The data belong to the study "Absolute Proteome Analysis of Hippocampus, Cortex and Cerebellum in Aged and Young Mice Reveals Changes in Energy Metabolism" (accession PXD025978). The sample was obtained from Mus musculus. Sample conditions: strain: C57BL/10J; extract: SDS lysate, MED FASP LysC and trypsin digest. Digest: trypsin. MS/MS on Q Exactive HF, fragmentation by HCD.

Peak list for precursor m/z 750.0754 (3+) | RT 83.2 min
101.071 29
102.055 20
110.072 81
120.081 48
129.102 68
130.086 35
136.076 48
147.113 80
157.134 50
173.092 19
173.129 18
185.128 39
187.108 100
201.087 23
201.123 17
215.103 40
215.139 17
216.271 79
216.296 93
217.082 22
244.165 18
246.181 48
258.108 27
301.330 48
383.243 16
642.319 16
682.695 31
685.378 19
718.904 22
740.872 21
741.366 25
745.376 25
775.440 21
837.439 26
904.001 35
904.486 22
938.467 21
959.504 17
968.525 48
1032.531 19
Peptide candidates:
* ALQEGAEIVVCTPGRLIDHVK	very likely
Monoisotopic mass: 2247.2045 Da; Precursor error: -0.1 ppm; Explained intensity: 45%; Bonds covered: 8 of 20; Source protein: ATP-dependent RNA helicase DDX42 (Ddx42, Q810A7); Organism: Mus musculus; Residues the ladder does not order: A1-L2, G5-E7, V9-D18
Peak assignments: 101.071: immonium Q | 102.055: immonium E | 110.072: immonium H | 129.102: y1-H2O | 130.086: y1-NH3 | 147.113: y1 | 157.134: a2 | 185.128: b2 | 246.181: y2 | 258.108: EGA internal | 383.243: y3 | 718.904: y13^2 | 775.440: y14^2 | 904.001: y17^2 | 959.504: y18-H2O^2 | 968.525: y18^2 | 1032.531: y19^2